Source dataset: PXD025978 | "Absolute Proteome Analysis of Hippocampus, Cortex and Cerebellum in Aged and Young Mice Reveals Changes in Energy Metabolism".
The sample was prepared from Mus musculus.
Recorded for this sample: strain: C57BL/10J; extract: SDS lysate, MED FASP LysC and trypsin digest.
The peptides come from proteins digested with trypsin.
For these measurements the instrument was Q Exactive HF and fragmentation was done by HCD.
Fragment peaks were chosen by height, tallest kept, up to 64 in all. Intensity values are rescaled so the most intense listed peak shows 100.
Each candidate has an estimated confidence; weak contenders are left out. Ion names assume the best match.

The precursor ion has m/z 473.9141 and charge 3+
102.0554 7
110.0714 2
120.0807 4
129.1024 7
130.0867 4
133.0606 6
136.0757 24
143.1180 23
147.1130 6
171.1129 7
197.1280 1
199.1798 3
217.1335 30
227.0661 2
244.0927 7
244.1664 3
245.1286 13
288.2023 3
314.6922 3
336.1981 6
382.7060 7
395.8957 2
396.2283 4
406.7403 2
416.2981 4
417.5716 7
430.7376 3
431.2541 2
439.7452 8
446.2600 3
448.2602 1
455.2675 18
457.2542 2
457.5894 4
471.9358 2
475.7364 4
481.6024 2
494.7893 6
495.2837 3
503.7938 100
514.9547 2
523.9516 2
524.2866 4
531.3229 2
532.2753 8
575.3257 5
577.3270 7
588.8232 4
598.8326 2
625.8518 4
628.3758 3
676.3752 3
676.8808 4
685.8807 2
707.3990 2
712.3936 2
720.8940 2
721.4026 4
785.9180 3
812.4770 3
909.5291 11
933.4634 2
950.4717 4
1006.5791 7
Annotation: 147.11 y1, 244.17 y2, 382.71 y6++, 950.47 y8, 475.74 y8++, 532.28 y9++, 588.82 y10++, 244.09 b2, 129.10 y1-H2O, 130.09 y1-NH3, 227.07 b2-NH3, 136.08 immonium Y
Possible identities:
  DQILADSRYNPK (confident, 99%)
Formula: C61H98N18O21; Monoisotopic mass: 1418.7154 Da; Precursor mass error: +3.6 ppm; Intensity explained: 18%; From protein: WASH complex subunit 5 (Washc5, Q8C2E7); Species: Mus musculus; Observed mass: 1418.720 Da; Order taken from the database: D1-Q2, A5-D6, S7-N10